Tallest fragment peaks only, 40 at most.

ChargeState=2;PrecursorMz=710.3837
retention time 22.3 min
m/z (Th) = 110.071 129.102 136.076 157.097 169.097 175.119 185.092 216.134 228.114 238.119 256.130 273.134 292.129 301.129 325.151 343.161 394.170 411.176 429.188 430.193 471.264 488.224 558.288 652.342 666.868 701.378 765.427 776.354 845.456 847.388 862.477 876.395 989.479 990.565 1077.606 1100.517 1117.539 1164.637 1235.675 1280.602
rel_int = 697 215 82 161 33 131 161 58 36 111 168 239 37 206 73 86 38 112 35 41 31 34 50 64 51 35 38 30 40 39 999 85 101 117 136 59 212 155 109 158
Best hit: SPASSKPISINYR 99%
Formula: C62H102N18O20; Calculated monoisotopic mass: 1418.7518 Da; Error: +0.8 ppm; Intensity explained: 55%; Species: Homo sapiens; Precursor neutral mass: 1418.753 Da
Interpreted peaks:
136.076	imm(Y)
157.097	a2
169.097	internal-PA
175.119	y1
185.092	b2
216.134	internal-SK
238.119	b3-H2O
256.130	b3
325.151	b4-H2O
343.161	b4
430.193	b5
558.288	b6
652.342	y5
666.868	y12^2
701.378	precursor-H2O^2
765.427	y6
845.456	y7-NH3
862.477	y7
990.565	y8
1077.606	y9
1164.637	y10
1235.675	y11

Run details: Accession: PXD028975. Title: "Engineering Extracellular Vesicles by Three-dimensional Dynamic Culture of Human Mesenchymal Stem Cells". The sample is from Homo sapiens. Sample details: strain: primary bone marrow mesenchymal stem cells; material: extracellular vesicles from conditioned medium; treatment: 3D dynamic aggregate culture; medium: alpha-MEM with 10% EV-depleted fetal bovine serum; extract: PEG precipitation, S-trap digest, high pH reversed-phase fractionation. The enzyme used for digestion was trypsin. Spectra from Q Exactive HF.